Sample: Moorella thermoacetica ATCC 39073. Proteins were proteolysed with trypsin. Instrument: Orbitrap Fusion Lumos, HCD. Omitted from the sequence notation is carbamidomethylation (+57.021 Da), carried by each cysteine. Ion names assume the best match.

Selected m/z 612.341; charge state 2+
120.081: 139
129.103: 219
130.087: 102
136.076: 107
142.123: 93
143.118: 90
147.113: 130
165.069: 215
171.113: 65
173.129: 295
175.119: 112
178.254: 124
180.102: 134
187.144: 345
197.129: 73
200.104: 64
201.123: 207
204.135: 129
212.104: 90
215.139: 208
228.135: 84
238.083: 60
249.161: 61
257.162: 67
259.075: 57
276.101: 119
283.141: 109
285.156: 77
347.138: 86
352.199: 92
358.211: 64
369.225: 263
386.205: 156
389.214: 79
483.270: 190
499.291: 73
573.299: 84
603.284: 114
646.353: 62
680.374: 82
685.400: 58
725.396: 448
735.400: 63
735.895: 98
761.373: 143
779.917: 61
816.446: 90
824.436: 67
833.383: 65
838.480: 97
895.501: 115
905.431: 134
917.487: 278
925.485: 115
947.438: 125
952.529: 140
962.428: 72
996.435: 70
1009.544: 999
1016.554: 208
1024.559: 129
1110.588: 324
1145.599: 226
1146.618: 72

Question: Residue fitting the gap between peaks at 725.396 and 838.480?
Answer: Spacing 113.084 -> leucine or isoleucine (L/I), residue mass 113.084.

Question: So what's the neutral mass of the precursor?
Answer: Multiplying (m/z − 1.00728) by 2 gives a neutral mass of 1222.667 Da.

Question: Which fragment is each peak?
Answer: y1 175.119 | y3 369.225 | y4 483.270 | y6 725.396 | y7 838.480 | y8 895.501 | y9 952.529 | y10 1009.544 | y11 1110.588 | b2 215.139 | b5 386.205 | b6 499.291 | y3-NH3 352.199 | b2-H2O 197.129 | a2 187.144 | a5 358.211 | int GGL 228.135 | int GGGL 285.156

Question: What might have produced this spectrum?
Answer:
- ITGGGLIENPPR, probability 0.99

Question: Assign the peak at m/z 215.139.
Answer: m/z 215.139 is labelled b2, which refers to the first 2 residues (IT), charge 1+.

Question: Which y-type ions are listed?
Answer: y1, y3, y4, y6, y7, y8, y9, y10 and y11.

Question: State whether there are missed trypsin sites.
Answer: No, none.

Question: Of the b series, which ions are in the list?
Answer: b2, b5 and b6.